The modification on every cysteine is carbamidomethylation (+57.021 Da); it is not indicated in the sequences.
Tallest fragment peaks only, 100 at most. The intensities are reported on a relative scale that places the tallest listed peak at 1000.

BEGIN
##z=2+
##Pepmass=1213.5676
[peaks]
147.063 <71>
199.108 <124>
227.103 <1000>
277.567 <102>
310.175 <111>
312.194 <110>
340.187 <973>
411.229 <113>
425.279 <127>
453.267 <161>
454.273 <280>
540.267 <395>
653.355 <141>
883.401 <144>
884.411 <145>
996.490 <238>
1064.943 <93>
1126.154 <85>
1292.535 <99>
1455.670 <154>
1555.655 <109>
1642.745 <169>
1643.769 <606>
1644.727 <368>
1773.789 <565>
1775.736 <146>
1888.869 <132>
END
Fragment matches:
mz,ion
310.175,y2
340.187,int PEI
411.229,y3
540.267,b5
653.355,b6
883.401,y7
884.411,y7 iso1
996.490,y8
1642.745,y14
1773.789,y15
Peptide: AEPEIIMSTNQSEIDEDITYK, probability 0.90
Cleavages seen: 7 of 20 | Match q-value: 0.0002 | From protein: Uncharacterized protein LOC113503390 (LOC113503390, A0A7E5WL96) | Protein positions: 674-694 | Observed mass: 2425.121 Da

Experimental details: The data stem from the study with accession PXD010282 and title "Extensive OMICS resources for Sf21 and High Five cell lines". Organisms in this study: Spodoptera frugiperda and Trichoplusia ni. Sample details: strain: High Five; material: cells; extract: tryptic peptides, high pH reversed-phase prefractionated; method: MaxQuant Andromeda peak list, HCD FTMS. The digest was prepared with trypsin. Multiply charged fragments may be listed at their singly charged m/z, since the data were charge-deconvoluted.